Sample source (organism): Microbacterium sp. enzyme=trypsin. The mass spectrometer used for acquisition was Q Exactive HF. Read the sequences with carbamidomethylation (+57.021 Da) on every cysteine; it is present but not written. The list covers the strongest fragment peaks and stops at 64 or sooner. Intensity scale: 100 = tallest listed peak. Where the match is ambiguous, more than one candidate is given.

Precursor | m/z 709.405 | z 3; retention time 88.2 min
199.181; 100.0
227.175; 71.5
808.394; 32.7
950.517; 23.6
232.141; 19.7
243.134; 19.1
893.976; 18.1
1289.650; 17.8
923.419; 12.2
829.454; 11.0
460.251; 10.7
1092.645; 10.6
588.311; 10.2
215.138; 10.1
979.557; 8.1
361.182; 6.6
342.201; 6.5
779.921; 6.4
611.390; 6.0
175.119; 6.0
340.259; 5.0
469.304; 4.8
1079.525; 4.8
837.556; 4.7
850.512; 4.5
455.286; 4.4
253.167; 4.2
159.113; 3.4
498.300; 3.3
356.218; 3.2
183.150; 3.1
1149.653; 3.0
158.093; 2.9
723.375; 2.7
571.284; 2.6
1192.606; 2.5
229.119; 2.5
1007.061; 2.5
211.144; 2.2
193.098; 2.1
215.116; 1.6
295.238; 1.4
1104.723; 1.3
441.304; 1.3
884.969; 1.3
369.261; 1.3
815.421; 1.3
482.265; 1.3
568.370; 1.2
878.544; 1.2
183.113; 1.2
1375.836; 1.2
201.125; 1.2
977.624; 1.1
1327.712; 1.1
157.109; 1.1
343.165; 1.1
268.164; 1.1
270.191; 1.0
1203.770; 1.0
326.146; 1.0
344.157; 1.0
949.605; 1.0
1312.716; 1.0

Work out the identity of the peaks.
199.18 a2; 227.18 b2; 808.39 y7; 950.52 y17^2; 232.14 y2; 243.13 int IE; 893.98 y16^2; 1289.65 y12; 923.42 y8; 829.45 y15^2; 460.25 y4; 588.31 y5; 215.14 int IE-CO; 361.18 y3; 342.20 int IEV; 779.92 y14^2; 175.12 y1; 340.26 b3; 469.30 b4; 1079.53 y10; 837.56 b7; 455.29 int LIEV; 498.30 int EVLR; 356.22 int LIE; 183.15 int PL-CO; 158.09 y1-NH3; 723.38 y13^2; 571.28 y5-NH3; 1192.61 y11; 229.12 int EV; 1007.06 y18^2; 211.14 int PL; 215.12 y2-NH3; 1104.72 b10; 441.30 a4; 884.97 y16-H2O^2; 369.26 int VLR; 482.27 int PLGVD; 568.37 b5; 1375.84 b13; 201.13 int EV-CO; 157.11 y1-H2O; 268.16 int PLG; 270.19 int LR; 1203.77 b11; 344.16 y3-NH3

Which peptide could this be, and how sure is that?
* LLIEVLRPLGVDGYQVEGR (confidence 99%)

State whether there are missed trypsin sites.
No, none.